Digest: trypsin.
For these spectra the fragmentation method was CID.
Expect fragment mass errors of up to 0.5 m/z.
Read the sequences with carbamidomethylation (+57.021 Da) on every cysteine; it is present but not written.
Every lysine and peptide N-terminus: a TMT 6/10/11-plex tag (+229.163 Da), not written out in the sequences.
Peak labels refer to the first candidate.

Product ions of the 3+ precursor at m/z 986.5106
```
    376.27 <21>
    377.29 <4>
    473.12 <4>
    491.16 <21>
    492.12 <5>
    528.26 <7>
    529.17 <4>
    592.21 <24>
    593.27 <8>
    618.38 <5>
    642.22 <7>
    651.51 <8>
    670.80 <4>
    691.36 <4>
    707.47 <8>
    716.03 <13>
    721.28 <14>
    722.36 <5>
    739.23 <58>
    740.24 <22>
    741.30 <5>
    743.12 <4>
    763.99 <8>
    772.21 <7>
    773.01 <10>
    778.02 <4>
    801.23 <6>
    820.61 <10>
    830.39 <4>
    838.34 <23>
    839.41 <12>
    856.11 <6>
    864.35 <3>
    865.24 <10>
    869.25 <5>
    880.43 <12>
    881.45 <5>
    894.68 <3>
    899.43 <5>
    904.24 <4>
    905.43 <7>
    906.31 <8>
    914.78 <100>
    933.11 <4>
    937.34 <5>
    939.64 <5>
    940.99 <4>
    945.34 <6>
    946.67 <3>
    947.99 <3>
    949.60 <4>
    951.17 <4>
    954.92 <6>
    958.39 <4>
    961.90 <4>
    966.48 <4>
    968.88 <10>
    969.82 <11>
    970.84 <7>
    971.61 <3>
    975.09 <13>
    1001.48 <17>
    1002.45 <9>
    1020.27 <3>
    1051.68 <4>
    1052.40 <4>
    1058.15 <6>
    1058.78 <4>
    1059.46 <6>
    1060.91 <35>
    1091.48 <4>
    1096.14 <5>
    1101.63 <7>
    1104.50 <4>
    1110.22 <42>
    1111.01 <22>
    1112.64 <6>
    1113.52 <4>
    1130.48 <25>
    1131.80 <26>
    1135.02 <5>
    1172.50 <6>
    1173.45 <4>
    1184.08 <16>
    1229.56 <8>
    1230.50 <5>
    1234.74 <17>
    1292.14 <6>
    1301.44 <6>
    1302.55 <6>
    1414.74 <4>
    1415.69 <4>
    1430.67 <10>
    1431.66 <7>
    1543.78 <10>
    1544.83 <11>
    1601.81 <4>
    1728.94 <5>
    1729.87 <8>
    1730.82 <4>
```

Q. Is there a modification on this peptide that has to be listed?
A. No, there is none to report.

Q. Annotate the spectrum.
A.
  376.27 y1 +K
  491.16 y2 +D
  592.21 y3 +T
  739.23 y4 +F
  838.34 y5 +V
  1001.48 y6 +Y
  1130.48 y7 +E
  1229.56 y8 +V
  1414.74 y10 +GQ
  528.26 b3 +AQV
  642.22 b4 +N
  830.39 b6 +TS
  945.34 b7 +D
  1172.50 b9 +LN
  651.51 b10²⁺ +E
  1430.67 b11 +E
  716.03 b11²⁺
  1543.78 b12 +L
  865.24 b14²⁺ +GQ
  914.78 b15²⁺ +V
  1060.91 b17²⁺ +EY
  1110.22 b18²⁺ +V
  1184.08 b19²⁺ +F
  721.28 y4-H2O
  969.82 b16-H2O²⁺
  377.29 y1 iso1
  492.12 y2 iso1
  593.27 y3 iso1
  740.24 y4 iso1
  839.41 y5 iso1
  1002.45 y6 iso1
  1173.45 b9 iso1
  1230.50 y8 iso1
  1415.69 y10 iso1
  1431.66 b11 iso1
  1544.83 b12 iso1

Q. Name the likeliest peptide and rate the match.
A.
1) AQVNTSDLNEELGQVEYVFTDK: 0.99

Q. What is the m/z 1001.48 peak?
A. m/z 1001.48 is labelled y6, which refers to the last 6 residues (YVFTDK), charge 1+.